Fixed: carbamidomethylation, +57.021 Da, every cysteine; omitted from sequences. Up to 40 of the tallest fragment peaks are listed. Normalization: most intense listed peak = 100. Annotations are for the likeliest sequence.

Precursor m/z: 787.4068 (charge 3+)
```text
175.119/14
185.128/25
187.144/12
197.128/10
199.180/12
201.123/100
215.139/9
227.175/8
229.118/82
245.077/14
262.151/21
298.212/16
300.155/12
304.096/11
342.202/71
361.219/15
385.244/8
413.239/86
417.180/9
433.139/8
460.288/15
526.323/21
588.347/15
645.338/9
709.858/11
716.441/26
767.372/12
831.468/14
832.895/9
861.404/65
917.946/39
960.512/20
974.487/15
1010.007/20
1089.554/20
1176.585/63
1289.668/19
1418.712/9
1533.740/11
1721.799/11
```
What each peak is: y1 +R at 175.119, y2 +S at 262.151, y3 +V at 361.219, y4 +V at 460.288, y5 +Q at 588.347, y6 +K at 716.441, y7 +D at 831.468, y8 +E at 960.512, y9 +E at 1089.554, y10 +S at 1176.585, y11 +L at 1289.668, y11(2+) at 645.338, y12 +E at 1418.712, y12(2+) at 709.858, y13 +D at 1533.740, y13(2+) at 767.372, y14(2+) +M at 832.895, y15 +G at 1721.799, y15(2+) at 861.404, y16(2+) +L at 917.946, y17(2+) +I at 974.487, y18(2+) +A at 1010.007, b2 +DI at 229.118, b3 +I at 342.202, b4 +A at 413.239, b5 +I at 526.323, a2 at 201.123, a4 at 385.244, internal IA at 185.128, internal II-CO at 199.180, internal II at 227.175, internal DE at 245.077, internal IIA at 298.212, internal GMD at 304.096, internal LGMD at 417.180, internal GMDE at 433.139
Match: DIIAILGMDELSEEDKQVVSR, probability 0.99
Modified residues: none
Error: +1.9 ppm
Bonds covered: 19 of 20
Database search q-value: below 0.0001
From protein: ATP synthase subunit beta (atpD, B6EHG4)
Taxon: Aliivibrio salmonicida
Precursor neutral mass: 2359.199 Da

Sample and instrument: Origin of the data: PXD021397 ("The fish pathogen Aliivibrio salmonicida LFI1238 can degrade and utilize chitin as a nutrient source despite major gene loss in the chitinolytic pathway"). The sample was obtained from Aliivibrio salmonicida LFI1238. Sample details: strain: LFI1238; medium: minimal medium with 1% beta-chitin as sole carbon source; time: mid-exponential phase. Proteins were cut into peptides with trypsin. Instrument: Q Exactive (fragmentation by HCD).